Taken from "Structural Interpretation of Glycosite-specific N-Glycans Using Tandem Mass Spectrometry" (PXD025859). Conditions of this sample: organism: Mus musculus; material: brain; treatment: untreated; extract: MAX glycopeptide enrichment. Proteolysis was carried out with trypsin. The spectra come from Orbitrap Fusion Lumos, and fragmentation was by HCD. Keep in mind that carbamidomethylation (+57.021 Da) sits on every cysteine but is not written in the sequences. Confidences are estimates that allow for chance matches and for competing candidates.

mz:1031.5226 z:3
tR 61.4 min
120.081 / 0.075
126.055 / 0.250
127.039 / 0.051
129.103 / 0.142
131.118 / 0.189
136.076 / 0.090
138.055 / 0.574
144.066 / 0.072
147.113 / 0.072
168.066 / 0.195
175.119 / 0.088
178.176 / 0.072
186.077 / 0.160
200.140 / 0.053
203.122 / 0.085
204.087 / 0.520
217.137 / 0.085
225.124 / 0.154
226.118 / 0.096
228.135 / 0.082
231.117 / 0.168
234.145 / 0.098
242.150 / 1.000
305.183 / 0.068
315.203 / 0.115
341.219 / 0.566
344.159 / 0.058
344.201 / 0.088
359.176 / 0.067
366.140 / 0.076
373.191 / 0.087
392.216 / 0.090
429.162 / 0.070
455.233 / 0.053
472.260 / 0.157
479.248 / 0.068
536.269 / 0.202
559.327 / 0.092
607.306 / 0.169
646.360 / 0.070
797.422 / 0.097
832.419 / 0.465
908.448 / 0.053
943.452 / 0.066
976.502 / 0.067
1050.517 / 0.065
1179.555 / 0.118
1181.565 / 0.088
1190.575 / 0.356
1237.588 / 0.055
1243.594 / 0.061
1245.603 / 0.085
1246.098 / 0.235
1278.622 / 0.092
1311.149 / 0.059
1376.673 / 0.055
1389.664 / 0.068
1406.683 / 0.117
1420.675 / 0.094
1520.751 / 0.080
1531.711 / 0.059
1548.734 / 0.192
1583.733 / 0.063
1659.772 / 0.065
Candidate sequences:
- LQVMIQPSEDIVRPENGPEQPQAGSSASK (confidence 99%)
Molecular formula: C130H214N38O47S | Monoisotopic mass: 3091.5244 Da | Precursor error: +7.0 ppm | Bond coverage: 15 of 28 | Taxon: Mus musculus | Neutral mass: 3091.546 Da
Fragment matches: y1-H2O = 129.103 | y1 = 147.113 | internal QV-CO = 200.140 | internal VM-CO = 203.122 | b2-NH3 = 225.124 | internal QP = 226.118 | internal QV = 228.135 | internal VM = 231.117 | y2 = 234.145 | b2 = 242.150 | y3 = 305.183 | b3 = 341.219 | internal QAGS = 344.159 | internal VMI = 344.201 | internal QVM = 359.176 | internal MIQ = 373.191 | y4 = 392.216 | internal PSED = 429.162 | b4-NH3 = 455.233 | b4 = 472.260 | y5 = 479.248 | y6 = 536.269 | y7 = 607.306 | y9 = 832.419 | y10-NH3 = 943.452 | y19++ = 976.502 | y23-H2O++ = 1181.565 | y23++ = 1190.575 | y13 = 1243.594 | y24-H2O++ = 1245.603 | y24-NH3++ = 1246.098 | y25++ = 1311.149 | y26++ = 1376.673 | y16 = 1583.733